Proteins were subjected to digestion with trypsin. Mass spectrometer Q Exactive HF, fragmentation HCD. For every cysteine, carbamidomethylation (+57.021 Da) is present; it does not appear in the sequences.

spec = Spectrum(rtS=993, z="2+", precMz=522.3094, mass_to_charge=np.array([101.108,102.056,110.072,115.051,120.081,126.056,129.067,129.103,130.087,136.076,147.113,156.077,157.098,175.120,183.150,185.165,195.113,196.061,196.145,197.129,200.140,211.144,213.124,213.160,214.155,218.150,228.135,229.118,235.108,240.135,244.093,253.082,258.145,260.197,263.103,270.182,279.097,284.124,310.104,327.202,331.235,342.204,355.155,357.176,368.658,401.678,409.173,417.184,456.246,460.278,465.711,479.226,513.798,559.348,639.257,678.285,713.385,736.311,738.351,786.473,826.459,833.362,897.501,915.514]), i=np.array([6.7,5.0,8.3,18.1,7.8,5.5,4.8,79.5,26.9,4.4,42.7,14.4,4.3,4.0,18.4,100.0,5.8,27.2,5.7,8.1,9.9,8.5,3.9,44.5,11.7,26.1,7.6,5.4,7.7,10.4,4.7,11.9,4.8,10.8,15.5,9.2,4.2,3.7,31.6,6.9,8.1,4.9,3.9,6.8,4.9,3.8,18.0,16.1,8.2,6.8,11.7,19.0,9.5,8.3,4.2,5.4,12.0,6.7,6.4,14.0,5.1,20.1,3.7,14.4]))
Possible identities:
* KENIVEIAK [0.99]
Precursor error: +1.9 ppm
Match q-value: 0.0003
Observed mass: 1042.604 Da
Residues the ladder does not order: N3-I4
Assigned peaks: y1-H2O 129.103, y1 147.113, y1-NH3 130.087, y2 218.150, y8 915.514, y7 786.473, b6 713.385, b2-H2O 240.135, y2-H2O 200.140, p-NH3++ 513.798, y5 559.348, internal ENIV 456.246, y3 331.235, internal NIV 327.202, internal ENI 357.176, y4 460.278, a1 101.108, immonium E 102.056, internal IVE 342.204, b2 258.145, b8 897.501